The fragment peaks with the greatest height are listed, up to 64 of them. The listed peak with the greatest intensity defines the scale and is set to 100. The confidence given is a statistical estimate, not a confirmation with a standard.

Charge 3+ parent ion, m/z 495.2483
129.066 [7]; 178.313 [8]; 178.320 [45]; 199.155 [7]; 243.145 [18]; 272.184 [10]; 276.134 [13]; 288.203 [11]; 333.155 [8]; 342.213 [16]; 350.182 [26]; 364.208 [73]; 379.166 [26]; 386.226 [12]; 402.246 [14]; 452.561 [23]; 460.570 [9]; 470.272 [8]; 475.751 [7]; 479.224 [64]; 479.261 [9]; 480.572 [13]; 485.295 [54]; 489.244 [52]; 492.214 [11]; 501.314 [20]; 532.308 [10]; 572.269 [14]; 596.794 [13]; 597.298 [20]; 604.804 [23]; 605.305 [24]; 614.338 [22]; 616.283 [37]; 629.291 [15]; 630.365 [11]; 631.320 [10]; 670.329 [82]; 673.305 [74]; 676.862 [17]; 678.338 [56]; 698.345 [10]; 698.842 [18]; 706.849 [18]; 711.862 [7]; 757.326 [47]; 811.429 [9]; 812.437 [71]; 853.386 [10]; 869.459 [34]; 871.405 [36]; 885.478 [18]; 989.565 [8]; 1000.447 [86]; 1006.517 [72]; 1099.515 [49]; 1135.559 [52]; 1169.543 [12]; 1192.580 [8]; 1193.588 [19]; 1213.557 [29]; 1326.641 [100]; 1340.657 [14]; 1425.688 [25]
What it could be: {"AGFGEHGTPEVNIR": "99%"}
Modifications: none; Precursor mass error: +1.0 ppm; Explained intensity: 82%; Bonds covered: 13 of 13
Peaks accounted for:
m/z 288.203: y2+
m/z 402.246: y3+
m/z 501.314: y4+
m/z 364.208: y6++
m/z 885.478: y8+
m/z 604.804: y11++
m/z 678.338: y12++
m/z 452.561: y12+++
m/z 706.849: y13++
m/z 272.184: z2+
m/z 386.226: z3+
m/z 485.295: z4+
m/z 614.338: z5+
m/z 812.437: z7+
m/z 869.459: z8+
m/z 1006.517: z9+
m/z 1135.559: z10+
m/z 1192.580: z11+
m/z 596.794: z11++
m/z 670.329: z12++
m/z 698.842: z13++
m/z 129.066: b2+
m/z 276.134: b3+
m/z 333.155: b4+
m/z 757.326: b8+
m/z 379.166: b8++
m/z 492.214: b10++
m/z 350.182: c4+
m/z 479.224: c5+
m/z 616.283: c6+
m/z 673.305: c7+
m/z 871.405: c9+
m/z 1000.447: c10+
m/z 1099.515: c11+
m/z 1213.557: c12+
m/z 1326.641: c13+
m/z 811.429: y7-NH3+
m/z 1193.588: z11+H+
m/z 1340.657: z12+H+
m/z 489.244: prec-H2O+++
m/z 605.305: y11++ isotope

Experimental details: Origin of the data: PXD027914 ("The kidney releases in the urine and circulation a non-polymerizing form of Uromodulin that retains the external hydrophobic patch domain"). Peptides were generated by digestion with trypsin. Fragmentation technique: EThcD.